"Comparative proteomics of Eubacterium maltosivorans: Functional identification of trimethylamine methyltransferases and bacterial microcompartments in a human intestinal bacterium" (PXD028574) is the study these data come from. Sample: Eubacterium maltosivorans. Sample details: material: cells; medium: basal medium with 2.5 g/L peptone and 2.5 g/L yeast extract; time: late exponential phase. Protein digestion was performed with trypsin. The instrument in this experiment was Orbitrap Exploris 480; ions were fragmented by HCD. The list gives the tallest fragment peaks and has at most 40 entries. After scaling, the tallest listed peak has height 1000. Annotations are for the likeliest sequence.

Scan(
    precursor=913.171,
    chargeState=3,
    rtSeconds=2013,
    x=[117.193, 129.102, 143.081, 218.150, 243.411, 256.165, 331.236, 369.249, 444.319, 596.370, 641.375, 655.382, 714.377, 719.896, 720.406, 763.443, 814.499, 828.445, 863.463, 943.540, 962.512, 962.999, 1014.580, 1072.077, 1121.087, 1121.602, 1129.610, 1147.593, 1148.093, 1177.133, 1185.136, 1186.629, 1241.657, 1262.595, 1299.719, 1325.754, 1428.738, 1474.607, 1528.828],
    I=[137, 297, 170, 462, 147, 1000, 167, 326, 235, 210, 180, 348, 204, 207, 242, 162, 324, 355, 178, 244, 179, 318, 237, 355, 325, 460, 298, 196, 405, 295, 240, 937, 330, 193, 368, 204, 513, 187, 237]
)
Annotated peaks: 218.150 [y2], 331.236 [y3], 444.319 [y4], 814.499 [y7], 943.540 [y8], 1014.580 [y9], 1129.610 [y10], 1186.629 [y11], 1299.719 [y12], 1428.738 [y13], 1121.087 [y20²⁺], 1185.136 [y21²⁺], 1241.657 [y22²⁺], 143.081 [b2], 256.165 [b3], 369.249 [b4], 596.370 [b6], 655.382 [b12²⁺], 719.896 [b13²⁺], 962.512 [b18²⁺], 1147.593 [b21²⁺], 129.102 [y1-H2O], 1148.093 [b21²⁺ isotope]
Match: AAILQVEKDNKVELGDAEIQEIIAK
Confidence in the match: 99%
Mods: none
Monoisotopic mass: 2736.4909 Da
Intensity explained: 68%
Bonds covered: 15 of 24
Source protein: GatB/YqeY domain-containing protein (CPZ25_017450, A0A4P9CDS7)
Protein positions: 31-55
Protein's organism: Eubacterium maltosivorans